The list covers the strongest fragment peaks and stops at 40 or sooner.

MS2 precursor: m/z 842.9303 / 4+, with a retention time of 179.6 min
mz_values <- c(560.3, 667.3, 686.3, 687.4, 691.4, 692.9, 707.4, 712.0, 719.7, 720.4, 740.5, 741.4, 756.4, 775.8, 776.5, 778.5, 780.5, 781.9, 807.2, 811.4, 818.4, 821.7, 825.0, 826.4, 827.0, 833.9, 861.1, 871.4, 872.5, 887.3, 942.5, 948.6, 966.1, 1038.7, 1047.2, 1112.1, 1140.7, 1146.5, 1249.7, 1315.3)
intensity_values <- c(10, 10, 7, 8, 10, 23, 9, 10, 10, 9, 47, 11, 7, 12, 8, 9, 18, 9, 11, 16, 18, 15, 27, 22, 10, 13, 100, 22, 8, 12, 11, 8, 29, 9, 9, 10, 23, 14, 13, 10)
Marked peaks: y6 (740.5); y7 (871.4); y8 (942.5); y10 (1146.5); y14(2+) (825.0); y18(3+) (686.3); b5 (687.4); b14(2+) (775.8); b15(2+) (811.4); b16(2+) (861.1); b18(2+) (966.1); b20(2+) (1112.1); b21(2+) (1140.7); b23(2+) (1249.7); b24(2+) (1315.3); b19-H2O(2+) (1038.7); a4 (560.3); y19(3+) or y12(2+) (719.7); y6 M+1 (741.4); y7 M+1 (872.5)
Call: [TMT6plex]-TTGVVLDSGD[Dehydrated]GVTHAVPIYEGFAMPHSIMR, probability 10%; [TMT6plex]-TTGVVLD[Dehydrated]SGDGVTHAVPIYEGFAMPHSIMR, probability 10%; [TMT6plex]-TTGVVLDSGDGVT[Dehydrated]HAVPIYEGFAMPHSIMR, probability 10%; [TMT6plex]-TTGVVLDS[Dehydrated]GDGVTHAVPIYEGFAMPHSIMR, probability 10%
Measured neutral mass: 3367.692 Da

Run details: This sample is of Homo sapiens origin. Enzymatic digestion was performed using trypsin. The measurements used Orbitrap Fusion Lumos as the mass spectrometer and CID for fragmentation. Fragments were measured at unit resolution, so match them within 0.5 m/z.